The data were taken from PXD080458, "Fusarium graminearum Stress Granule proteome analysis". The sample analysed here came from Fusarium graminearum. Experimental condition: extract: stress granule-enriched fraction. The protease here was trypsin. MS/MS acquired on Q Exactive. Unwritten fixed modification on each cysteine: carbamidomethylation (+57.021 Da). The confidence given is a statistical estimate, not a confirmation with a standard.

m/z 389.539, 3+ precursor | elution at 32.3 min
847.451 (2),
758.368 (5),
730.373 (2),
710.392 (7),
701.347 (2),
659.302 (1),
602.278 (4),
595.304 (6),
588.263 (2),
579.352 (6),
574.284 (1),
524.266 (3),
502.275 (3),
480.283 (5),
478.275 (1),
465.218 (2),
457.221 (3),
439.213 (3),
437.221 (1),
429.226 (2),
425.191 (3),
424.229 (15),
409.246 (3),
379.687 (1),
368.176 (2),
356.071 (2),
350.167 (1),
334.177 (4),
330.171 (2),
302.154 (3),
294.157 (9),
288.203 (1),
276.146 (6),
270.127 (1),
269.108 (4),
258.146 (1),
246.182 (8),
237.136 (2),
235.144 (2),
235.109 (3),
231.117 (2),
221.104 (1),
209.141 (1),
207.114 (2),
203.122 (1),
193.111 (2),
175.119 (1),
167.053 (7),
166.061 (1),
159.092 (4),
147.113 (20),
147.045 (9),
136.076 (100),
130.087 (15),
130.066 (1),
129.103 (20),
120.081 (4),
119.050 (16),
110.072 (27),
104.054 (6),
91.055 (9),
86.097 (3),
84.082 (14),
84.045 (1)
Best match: YGVHMVAYVK
How sure: firm, 99%
Next best: none
Elemental formula: C55H83N13O13S
Calculated mass: 1165.5954 Da
Backbone bonds with an ion: 8 of 9
Organism: Gibberella zeae
Observed mass: 1165.595 Da
Stretches of unproven order: G2-V3
Peaks accounted for: immonium K-17 (84.082) | immonium M (104.054) | immonium H (110.072) | y1-18 (129.103) | y1-17 (130.087) | immonium Y (136.076) | y1 (147.113) | internal MV-28 (203.122) | internal AY-28 (207.114) | internal VH-28 (209.141) | internal MV (231.117) | internal AY (235.109) | internal VH (237.136) | y2 (246.182) | internal HM (269.108) | internal GVH (294.157) | b3-18 (302.154) | internal VAY (334.177) | internal VHM (368.176) | b7^2 (379.687) | y3 (409.246) | y7^2 (424.229) | a4 (429.226) | b4-18 (439.213) | b4 (457.221) | internal MVAY (465.218) | y4 (480.283) | y9^2 (502.275) | y5 (579.352) | b5 (588.263) | y6 (710.392) | a7 (730.373) | b7 (758.368) | y7 (847.451)